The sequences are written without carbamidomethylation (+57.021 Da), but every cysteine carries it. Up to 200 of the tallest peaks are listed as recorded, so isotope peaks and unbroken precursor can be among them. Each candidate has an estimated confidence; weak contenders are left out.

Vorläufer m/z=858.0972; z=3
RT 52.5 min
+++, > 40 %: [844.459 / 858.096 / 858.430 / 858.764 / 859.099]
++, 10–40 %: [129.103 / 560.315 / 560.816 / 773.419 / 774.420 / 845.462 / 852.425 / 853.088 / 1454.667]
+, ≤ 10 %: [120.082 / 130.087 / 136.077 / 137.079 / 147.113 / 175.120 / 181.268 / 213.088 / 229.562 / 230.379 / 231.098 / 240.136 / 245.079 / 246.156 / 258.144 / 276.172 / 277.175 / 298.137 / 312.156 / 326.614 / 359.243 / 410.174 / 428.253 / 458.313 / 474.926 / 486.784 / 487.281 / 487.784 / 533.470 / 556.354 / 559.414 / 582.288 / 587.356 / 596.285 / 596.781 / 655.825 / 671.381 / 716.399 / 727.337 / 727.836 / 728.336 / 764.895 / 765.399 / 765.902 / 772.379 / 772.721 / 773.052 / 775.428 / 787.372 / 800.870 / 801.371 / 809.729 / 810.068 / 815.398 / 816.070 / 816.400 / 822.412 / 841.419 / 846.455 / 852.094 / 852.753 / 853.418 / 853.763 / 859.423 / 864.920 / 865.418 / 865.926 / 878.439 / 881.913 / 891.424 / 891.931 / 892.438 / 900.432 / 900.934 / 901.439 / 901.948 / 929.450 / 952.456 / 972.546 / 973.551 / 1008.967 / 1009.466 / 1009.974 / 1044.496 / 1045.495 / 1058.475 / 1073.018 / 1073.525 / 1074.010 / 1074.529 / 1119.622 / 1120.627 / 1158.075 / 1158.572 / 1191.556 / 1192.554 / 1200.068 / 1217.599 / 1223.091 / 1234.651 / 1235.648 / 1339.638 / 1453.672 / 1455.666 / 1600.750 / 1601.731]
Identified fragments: y1 (175.12) | y2 (246.16) | y3 (359.24) | y4 (458.31) | y5 (587.36) | y6 (716.40) | y7 (773.42) | y8 (844.46) | y9 (972.55) | y9²⁺ (486.78) | y10 (1119.62) | y10²⁺ (560.32) | y11 (1234.65) | y13²⁺ (764.90) | y14²⁺ (822.41) | y17²⁺ (1008.97) | y18²⁺ (1073.02) | y20²⁺ (1158.08) | y20³⁺ (772.38) | y21³⁺ (815.40) | b2 (258.14) | b4 (428.25) | b5 (556.35) | b6 (671.38) | b8 (929.45) | b9 (1044.50) | b10 (1191.56) | b10²⁺ (596.29) | b12 (1453.67) | b12²⁺ (727.34) | b13 (1600.75) | b13²⁺ (800.87) | b14²⁺ (864.92) | b15²⁺ (900.43) | b2-H2O (240.14) | b3-NH3 (298.14) | b15-H2O²⁺ (891.42) | precursor-H2O³⁺ (852.09) | precursor-NH3³⁺ (852.43) | precursor³⁺ (858.10) | int DE (245.08) | int FK (276.17) | int DFF (410.17) | imm F (120.08) | int FK+i (277.18) | y9²⁺+i (487.28) | y9²⁺+2i (487.78) | y10²⁺+i (560.82) | b10²⁺+i (596.78) | b12²⁺+i (727.84) | b12²⁺+2i (728.34) | y13²⁺+i (765.40) | y13²⁺+2i (765.90) | y7+i (774.42) | y7+2i (775.43) | b13²⁺+i (801.37) | y8+i (845.46) | precursor-NH3³⁺+i (852.75) | precursor-NH3³⁺+2i (853.09) | precursor-NH3³⁺+3i (853.42) | precursor³⁺+i (858.43) | precursor³⁺+2i (858.76) | precursor³⁺+3i (859.10) | b14²⁺+i (865.42) | b14²⁺+2i (865.93) | b15-H2O²⁺+i (891.93) | b15-H2O²⁺+2i (892.44) | b15²⁺+i (900.93) | b15²⁺+2i (901.44) | b15²⁺+3i (901.95) | y9+i (973.55) | y17²⁺+i (1009.47) | y17²⁺+2i (1009.97) | b9+i (1045.50) | y18²⁺+i (1073.53) | y10+i (1120.63) | y11+i (1235.65) | b12+i (1454.67) | b12+2i (1455.67)
Top candidate: KEGLKDEEDFFDFKAGEEVLAR (high, 99%)
Chemical formula: C115H174N28O39; Calculated monoisotopic mass: 2571.2493 Da; Precursor error: +8.0 ppm; Protein match: PHD finger protein 20-like protein 1 (PHF20L1, A8MW92); Position in protein: 75-96; Organism: Homo sapiens

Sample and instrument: Source organism: Homo sapiens. Proteolysis: trypsin. How were the ions fragmented? By HCD.